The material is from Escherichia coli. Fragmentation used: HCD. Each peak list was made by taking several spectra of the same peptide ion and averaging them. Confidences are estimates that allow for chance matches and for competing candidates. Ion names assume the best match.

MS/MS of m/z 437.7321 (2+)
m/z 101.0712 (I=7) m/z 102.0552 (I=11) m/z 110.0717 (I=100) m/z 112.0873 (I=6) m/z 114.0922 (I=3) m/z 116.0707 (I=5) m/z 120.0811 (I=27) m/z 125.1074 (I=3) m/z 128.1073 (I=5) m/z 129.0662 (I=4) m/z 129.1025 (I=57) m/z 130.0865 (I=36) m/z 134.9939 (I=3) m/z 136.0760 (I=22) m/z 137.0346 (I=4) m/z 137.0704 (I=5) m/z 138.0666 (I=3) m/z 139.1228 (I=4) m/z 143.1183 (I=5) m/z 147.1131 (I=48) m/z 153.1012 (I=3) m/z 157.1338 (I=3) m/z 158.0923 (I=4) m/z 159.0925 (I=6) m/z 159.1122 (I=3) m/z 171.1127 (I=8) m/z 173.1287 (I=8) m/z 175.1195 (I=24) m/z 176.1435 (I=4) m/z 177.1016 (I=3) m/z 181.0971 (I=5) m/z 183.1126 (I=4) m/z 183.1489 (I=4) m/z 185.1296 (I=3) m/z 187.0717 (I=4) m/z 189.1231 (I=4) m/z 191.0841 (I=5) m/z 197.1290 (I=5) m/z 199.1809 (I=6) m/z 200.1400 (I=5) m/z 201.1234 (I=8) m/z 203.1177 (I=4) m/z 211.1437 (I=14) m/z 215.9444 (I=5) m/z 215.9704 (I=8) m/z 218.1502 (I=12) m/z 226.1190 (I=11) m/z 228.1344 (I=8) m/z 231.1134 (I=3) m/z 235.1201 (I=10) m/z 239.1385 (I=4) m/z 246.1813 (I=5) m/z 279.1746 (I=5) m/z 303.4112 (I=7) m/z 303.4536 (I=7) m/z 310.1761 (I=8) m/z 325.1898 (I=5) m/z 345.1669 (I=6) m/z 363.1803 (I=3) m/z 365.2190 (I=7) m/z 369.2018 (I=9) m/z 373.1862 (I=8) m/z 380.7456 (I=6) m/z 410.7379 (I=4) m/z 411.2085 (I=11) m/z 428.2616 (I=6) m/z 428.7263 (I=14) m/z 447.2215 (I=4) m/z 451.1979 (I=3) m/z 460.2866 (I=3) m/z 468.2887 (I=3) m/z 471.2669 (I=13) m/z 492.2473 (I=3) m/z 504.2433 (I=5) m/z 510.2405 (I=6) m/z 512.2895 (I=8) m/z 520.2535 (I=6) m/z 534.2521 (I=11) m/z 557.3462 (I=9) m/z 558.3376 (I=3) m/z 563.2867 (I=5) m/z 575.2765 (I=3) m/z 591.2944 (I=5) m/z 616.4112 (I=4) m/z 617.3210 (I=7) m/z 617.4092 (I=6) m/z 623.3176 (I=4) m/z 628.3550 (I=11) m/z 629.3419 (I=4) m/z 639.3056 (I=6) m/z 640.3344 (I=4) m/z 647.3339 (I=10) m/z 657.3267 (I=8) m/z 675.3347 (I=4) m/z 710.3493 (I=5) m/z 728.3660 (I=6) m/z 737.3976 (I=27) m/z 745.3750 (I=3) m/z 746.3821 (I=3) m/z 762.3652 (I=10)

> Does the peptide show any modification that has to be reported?
No.

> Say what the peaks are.
147.1131: y1 +K
218.1502: y2 +A
365.2190: y3 +F
512.2895: y4 +F
640.3344: y5 +Q
737.3976: y6 +P
369.2018: y6++
235.1201: b2 +HP
363.1803: b3 +Q
510.2405: b4 +F
657.3267: b5 +F
728.3660: b6 +A
129.1025: y1-H2O
130.0865: y1-NH3
200.1400: y2-H2O
201.1234: y2-NH3
623.3176: y5-NH3
345.1669: b3-H2O
492.2473: b4-H2O
639.3056: b5-H2O
710.3493: b6-H2O
428.7263: parent-H2O++
226.1190: PQ internal
373.1862: PQF internal
520.2535: PQFF internal
591.2944: PQFFA internal
101.0712: immonium Q
110.0717: immonium H
120.0811: immonium F

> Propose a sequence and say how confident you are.
HPQFFAK, probability 99%